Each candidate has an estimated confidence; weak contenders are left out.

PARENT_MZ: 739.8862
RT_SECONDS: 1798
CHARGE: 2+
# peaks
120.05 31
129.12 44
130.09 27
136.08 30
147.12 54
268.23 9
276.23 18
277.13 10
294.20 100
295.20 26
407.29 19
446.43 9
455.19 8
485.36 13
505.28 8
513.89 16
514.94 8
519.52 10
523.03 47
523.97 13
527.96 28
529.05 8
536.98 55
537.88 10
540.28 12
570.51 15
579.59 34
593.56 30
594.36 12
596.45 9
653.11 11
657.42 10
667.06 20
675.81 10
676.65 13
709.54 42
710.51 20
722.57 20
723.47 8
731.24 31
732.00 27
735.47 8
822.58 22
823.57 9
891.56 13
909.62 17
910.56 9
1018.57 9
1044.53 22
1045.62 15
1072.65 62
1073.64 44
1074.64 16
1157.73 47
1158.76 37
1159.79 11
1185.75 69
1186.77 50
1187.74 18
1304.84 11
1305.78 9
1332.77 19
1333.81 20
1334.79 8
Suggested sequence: KRAESYSSYIFK [firm, 99%]
Molecular formula: C68H103N17O20 | Calculated mass: 1477.7565 Da | Error: +0.9 ppm | Intensity explained: 56% | Bond coverage: 7 of 11 | Observed mass: 1477.758 Da | Order not shown by the fragments: K1-E4, S5-Y6
Ion assignments: 120.05 -> immonium F, 129.12 -> y1-H2O, 136.08 -> immonium Y, 147.12 -> y1, 268.23 -> b2-NH3, 276.23 -> y2-H2O, 294.20 -> y2, 407.29 -> y3, 485.36 -> b4, 536.98 -> b9++, 570.51 -> y4, 593.56 -> b10++, 657.42 -> y5, 667.06 -> b11++ or y11-H2O++, 731.24 -> prec-H2O++, 735.47 -> b6, 822.58 -> b7, 823.57 -> b7 iso1, 891.56 -> b8-H2O, 909.62 -> b8, 910.56 -> b8 iso1, 1072.65 -> b9, 1073.64 -> b9 iso1, 1185.75 -> b10, 1186.77 -> b10 iso1, 1332.77 -> b11, 1333.81 -> y11-NH3, 1334.79 -> y11-NH3 iso1

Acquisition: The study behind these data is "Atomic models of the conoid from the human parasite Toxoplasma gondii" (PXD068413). Sample: Toxoplasma gondii. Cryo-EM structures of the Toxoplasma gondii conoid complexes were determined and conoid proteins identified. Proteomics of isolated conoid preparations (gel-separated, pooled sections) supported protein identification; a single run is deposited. The protease used was trypsin. Analysis was carried out on Orbitrap Eclipse. The fragment scans are low resolution (about ±0.5 m/z).